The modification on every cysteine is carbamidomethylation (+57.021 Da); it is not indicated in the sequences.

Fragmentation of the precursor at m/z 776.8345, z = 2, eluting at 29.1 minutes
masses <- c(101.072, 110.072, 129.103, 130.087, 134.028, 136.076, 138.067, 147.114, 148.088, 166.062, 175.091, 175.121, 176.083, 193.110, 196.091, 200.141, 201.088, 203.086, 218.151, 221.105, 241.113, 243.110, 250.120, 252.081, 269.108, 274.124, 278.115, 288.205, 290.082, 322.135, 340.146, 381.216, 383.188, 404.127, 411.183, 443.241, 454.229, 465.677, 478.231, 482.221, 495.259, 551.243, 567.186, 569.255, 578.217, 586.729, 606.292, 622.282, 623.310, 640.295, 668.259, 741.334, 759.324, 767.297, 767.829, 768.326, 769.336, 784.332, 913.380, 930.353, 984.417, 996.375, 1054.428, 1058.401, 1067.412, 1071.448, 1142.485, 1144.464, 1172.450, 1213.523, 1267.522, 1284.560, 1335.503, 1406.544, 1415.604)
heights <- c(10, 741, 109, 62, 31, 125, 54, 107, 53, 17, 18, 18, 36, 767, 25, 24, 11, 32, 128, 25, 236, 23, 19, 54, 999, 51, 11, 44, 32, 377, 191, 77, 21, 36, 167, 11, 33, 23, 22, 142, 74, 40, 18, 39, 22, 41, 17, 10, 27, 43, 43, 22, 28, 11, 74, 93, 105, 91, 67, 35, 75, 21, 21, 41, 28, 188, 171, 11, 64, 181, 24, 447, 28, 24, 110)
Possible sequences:
1) HMAAASAECQ(deam)NYAK (prob. 99%)
Molecular formula: C63H97N19O23S2 | Calculated monoisotopic mass: 1551.6446 Da | Intensity explained: 81% | Protein: Ribosome-binding protein 1 (RRBP1, Q9P2E9) | Position in protein: 1208-1221 | Precursor neutral mass: 1551.654 Da
Fragment ions: 269.108 b2; 110.072 immonium H; 1284.560 y12; 322.135 b3-H2O; 241.113 a2; 340.146 b3; 1071.448 y9; 1213.523 y11; 1142.485 y10; 411.183 b4; 482.221 b5; 218.151 y2; 136.076 immonium Y; 1415.604 y13; 129.103 y1-H2O; 147.114 y1; 769.336 b8; 768.326 parent-NH3²⁺; 784.332 y6; 381.216 y3; 984.417 y8; 767.829 parent-H2O²⁺; 495.259 y4; 913.380 y7; 1172.450 b11; 130.087 y1-NH3; 274.124 int. MAA; 640.295 b7; 668.259 b12²⁺; 586.729 b11²⁺; 1058.401 b10; 551.243 b6-H2O; 569.255 b6; 404.127 int. CQ(deam)N; 454.229 a5; 203.086 int. MA; 290.082 int. EC; 200.141 y2-H2O; 1267.522 y12-NH3; 1406.544 b13; 478.231 y4-NH3; 741.334 a8; 578.217 b11-NH3²⁺; 1054.428 y9-NH3; 383.188 a4; 250.120 int. NY-CO; 175.091 int. MA-CO; 567.186 int. CQ(deam)NY; 201.088 int. AE; 1144.464 a11; 278.115 int. NY; 622.282 b7-H2O

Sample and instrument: The biological material was derived from Homo sapiens. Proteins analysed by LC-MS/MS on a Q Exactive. Experimental condition: method: Q Exactive, LC-MS/MS. The protein sample was treated with trypsin for digestion. How were the ions fragmented? By HCD.